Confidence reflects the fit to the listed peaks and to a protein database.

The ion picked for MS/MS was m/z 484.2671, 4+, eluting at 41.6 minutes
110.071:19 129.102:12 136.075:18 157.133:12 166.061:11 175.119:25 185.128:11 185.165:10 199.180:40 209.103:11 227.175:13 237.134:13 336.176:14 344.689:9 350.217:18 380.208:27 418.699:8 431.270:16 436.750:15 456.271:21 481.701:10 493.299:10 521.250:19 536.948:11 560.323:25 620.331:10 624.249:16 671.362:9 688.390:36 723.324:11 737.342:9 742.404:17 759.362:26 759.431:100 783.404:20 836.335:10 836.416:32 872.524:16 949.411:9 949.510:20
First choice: ILVHAENGDLIAQEQKR (prob. 99%)
Calculated monoisotopic mass: 1933.0381 Da
Mass error: +0.6 ppm
Intensity explained: 27%
Backbone bonds with an ion: 6 of 16
From protein: Dihydropyrimidinase-related protein 1 (CRMP1, Q14194)
Protein positions: 195-211
Protein's organism: Homo sapiens
Measured neutral mass: 1933.039 Da
Residues the ladder does not order: V3-L10, Q13-E14, Q15-K16
Fragment matches:
110.071 19 imm. H
129.102 12 unassigned
136.075 18 unassigned
157.133 12 unassigned
166.061 11 unassigned
175.119 25 y1
185.128 11 unassigned
185.165 10 unassigned
199.180 40 a2
209.103 11 unassigned
227.175 13 b2
237.134 13 unassigned
336.176 14 y5-17^2
344.689 9 y5^2
350.217 18 int(LVH)
380.208 27 y6^2
418.699 8 unassigned
431.270 16 y3
436.750 15 y7^2
456.271 21 unassigned
481.701 10 unassigned
493.299 10 unassigned
521.250 19 unassigned
536.948 11 unassigned
560.323 25 unassigned
620.331 10 unassigned
624.249 16 unassigned
671.362 9 unassigned
688.390 36 unassigned
723.324 11 unassigned
737.342 9 unassigned
742.404 17 unassigned
759.362 26 unassigned
759.431 100 unassigned
783.404 20 unassigned
836.335 10 unassigned
836.416 32 unassigned
872.524 16 unassigned
949.411 9 unassigned
949.510 20 unassigned

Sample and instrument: The analysed material came from Homo sapiens. Conditions of this sample: clinical group: histologically normal; time: adult; material: frontal cortex; extract: basic reversed-phase peptide fractionation; method: basic reversed-phase fractionation, LTQ Orbitrap Elite; fraction: 16. Fragmentation by HCD.